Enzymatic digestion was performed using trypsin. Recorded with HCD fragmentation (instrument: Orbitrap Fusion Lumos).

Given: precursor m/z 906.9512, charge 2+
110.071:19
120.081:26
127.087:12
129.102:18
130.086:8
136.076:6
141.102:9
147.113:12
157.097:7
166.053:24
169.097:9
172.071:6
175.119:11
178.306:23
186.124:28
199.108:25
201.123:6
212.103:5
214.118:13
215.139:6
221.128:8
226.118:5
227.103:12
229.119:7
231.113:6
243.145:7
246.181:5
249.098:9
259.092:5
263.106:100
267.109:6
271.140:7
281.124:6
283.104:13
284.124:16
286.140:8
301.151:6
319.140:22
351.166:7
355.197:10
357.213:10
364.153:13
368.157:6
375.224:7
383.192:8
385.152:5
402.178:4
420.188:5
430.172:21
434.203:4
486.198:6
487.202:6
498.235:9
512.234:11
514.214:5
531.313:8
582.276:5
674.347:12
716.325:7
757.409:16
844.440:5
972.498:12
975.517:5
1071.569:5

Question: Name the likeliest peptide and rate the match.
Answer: NVGGGVEEVGASPEGVEVK (secure)

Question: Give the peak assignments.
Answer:
y(1)-H2O+: 129.10
y(1)-NH3+: 130.09
y(1)+: 147.11
internal-GGG: 172.07
a(2)+: 186.12
b(2)+: 214.12
a(3)+: 243.15
y(2)+: 246.18
b(3)+: 271.14
internal-PEG: 284.12
internal-GVE: 286.14
y(3)-H2O+: 357.21
b(5)-NH3+: 368.16
y(3)+: 375.22
internal-PEGV: 383.19
internal-PEGVE: 512.23
y(5)+: 531.31
y(7)+: 757.41
y(8)+: 844.44
y(10)+: 972.50
y(11)+: 1071.57

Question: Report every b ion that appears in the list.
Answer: b2 and b3.

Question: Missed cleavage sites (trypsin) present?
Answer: No.

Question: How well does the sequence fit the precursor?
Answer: Against the calculated m/z of 906.9523, the error is -1.3 ppm.

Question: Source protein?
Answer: Alpha-2-macroglobulin (O3P69_017494, A0AAW0TWQ8), residues 47 to 65.